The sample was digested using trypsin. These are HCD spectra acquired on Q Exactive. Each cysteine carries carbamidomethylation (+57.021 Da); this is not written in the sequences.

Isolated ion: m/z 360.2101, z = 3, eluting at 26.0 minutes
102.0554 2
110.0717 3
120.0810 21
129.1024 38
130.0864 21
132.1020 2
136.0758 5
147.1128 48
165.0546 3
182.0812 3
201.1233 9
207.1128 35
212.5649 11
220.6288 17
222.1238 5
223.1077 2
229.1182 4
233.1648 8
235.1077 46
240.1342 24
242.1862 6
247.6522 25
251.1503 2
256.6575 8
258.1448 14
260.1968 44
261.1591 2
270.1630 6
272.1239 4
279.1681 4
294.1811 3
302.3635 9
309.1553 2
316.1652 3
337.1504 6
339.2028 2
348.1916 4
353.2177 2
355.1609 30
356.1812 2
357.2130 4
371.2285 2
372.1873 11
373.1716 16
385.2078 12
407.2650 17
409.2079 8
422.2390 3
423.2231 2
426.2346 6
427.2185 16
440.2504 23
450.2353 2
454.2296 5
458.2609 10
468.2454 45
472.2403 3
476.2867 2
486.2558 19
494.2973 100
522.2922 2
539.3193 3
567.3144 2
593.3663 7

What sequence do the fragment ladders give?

The 3+ precursor ion, m/z 360.2101, has neutral mass 1077.608 Da.

Beginning at water plus a proton (19.018), read the y ions from the C-terminus:
y1 147.1128: +128.0950 = K
y2 260.1968: +113.0840 = L/I
y3 407.2650: +147.0682 = F
y4 494.2973: +87.0323 = S
y5 593.3663: +99.0690 = V
Last y ion to MH+: 485.25 = a gap that this step does not resolve

Stepping through the b ions from the N-terminus, beginning from a proton (1.007):
b2 258.1448: +257.1375 = possibly E + K, or R + T
b3 373.1716: +115.0268 = D
b4 486.2558: +113.0842 = L/I

So far the sequence reads {257.1375}DLVSFLK, with masses in place of the unread parts. Leu and Ile weigh the same, so both are written L.

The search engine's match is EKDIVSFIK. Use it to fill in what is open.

257.1375: EK, 257.138 by calculation
Total: 1077.607 Da calculated, 1077.608 Da from the precursor.

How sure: 99%
Explained peaks:
m/z 147.1128: y1
m/z 260.1968: y2
m/z 407.2650: y3
m/z 494.2973: y4
m/z 247.6522: y4^2
m/z 593.3663: y5
m/z 258.1448: b2
m/z 373.1716: b3
m/z 486.2558: b4
m/z 129.1024: y1-18
m/z 130.0864: y1-17
m/z 242.1862: y2-18
m/z 476.2867: y4-18
m/z 240.1342: b2-18
m/z 355.1609: b3-18
m/z 468.2454: b4-18
m/z 567.3144: b5-18
m/z 102.0554: a1
m/z 458.2609: a4
m/z 201.1233: int(DI-28)
m/z 207.1128: int(SF-28)
m/z 229.1182: int(DI)
m/z 233.1648: int(FI-28)
m/z 235.1077: int(SF)
m/z 261.1591: int(FI)
m/z 348.1916: int(SFI)
m/z 357.2130: int(KDI)
m/z 120.0810: imm(F)